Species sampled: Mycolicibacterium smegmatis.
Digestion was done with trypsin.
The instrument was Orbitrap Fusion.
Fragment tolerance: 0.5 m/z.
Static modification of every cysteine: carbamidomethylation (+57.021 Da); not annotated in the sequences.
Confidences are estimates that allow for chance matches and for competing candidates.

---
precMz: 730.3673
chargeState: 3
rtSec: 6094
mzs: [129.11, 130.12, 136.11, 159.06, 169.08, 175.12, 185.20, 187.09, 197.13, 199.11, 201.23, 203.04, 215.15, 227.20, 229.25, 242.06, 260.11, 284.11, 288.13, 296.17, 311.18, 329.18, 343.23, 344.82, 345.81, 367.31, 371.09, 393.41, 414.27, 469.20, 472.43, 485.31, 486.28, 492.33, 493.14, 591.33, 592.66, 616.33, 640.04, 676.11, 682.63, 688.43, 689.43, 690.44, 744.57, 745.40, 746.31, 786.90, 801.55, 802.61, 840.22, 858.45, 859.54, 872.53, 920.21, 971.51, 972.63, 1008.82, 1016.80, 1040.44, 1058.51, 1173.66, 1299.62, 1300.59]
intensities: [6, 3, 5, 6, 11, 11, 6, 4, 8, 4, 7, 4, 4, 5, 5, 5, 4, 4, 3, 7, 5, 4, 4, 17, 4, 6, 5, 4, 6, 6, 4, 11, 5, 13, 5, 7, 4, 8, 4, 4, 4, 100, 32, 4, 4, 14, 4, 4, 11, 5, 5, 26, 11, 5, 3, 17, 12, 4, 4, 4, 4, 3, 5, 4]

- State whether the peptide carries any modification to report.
  No, there is none to report.

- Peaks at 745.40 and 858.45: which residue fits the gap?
  The gap amounts to 113.05; the matching residue is leucine or isoleucine (L/I) at residue mass 113.08.

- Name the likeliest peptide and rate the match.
  #1 DSEHFELISDGSAIPVVAFR, 99%

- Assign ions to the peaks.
  y1 at 175.12; y3 at 393.41; y3^2 at 197.13; y4 at 492.33; y5 at 591.33; y6 at 688.43; y6^2 at 344.82; y7 at 801.55; y8 at 872.53; b2 at 203.04; b4 at 469.20; b6 at 745.40; b7 at 858.45; b8 at 971.51; b9 at 1058.51; b10 at 1173.66; b2-18 at 185.20; b9-18 at 1040.44; b12-18 at 1299.62; y4+i at 493.14; y6+i at 689.43; b6+i at 746.31; y7+i at 802.61; b7+i at 859.54; b8+i at 972.63; b12-18+i at 1300.59

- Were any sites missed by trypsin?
  The peptide contains none.

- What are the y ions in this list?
  y1, y3, y4, y5, y6, y7 and y8.